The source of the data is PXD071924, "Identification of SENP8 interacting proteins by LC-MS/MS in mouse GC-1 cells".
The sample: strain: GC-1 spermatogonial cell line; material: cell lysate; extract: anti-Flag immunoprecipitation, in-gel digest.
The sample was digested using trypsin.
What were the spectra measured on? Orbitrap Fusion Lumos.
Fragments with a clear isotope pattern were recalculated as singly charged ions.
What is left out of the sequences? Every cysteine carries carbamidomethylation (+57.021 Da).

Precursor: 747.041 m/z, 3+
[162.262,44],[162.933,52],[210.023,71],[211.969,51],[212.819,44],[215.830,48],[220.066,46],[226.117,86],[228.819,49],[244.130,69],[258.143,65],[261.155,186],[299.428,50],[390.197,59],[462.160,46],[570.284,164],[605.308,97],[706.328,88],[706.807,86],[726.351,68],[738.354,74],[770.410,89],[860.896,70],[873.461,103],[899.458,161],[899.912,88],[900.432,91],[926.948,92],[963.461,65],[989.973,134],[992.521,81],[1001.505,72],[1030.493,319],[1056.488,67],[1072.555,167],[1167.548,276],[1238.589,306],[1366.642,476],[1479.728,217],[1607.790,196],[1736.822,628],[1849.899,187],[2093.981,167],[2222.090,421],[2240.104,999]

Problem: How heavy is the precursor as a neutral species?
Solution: First m/z − 1.00728, then × 3: 2238.101 Da.

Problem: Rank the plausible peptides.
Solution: SGLLQRDEMHAQLQELENK 0.99

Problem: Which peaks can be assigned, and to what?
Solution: y2 (261.155); y3 (390.197); y7 (873.461); y9 (1072.555); y10²⁺ (605.308); b3 (258.143); b7 (770.410); b8 (899.458); b9 (1030.493); b10 (1167.548); b11 (1238.589); b12 (1366.642); b13 (1479.728); b14 (1607.790); b15 (1736.822); b16 (1849.899); b17²⁺ (989.973); y2-NH3 (244.130); y12-H2O²⁺ (726.351)

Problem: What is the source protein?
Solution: SUN domain-containing protein 2 (Sun2, Q8BJS4), residues 487 to 505 (shared; other genes: 1).

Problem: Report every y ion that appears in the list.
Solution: y2, y3, y7, y9 and y10.

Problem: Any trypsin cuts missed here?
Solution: The chain stayed uncut after R6, which makes 1.

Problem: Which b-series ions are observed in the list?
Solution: b3, b7, b8, b9, b10, b11, b12, b13, b14, b15, b16 and b17.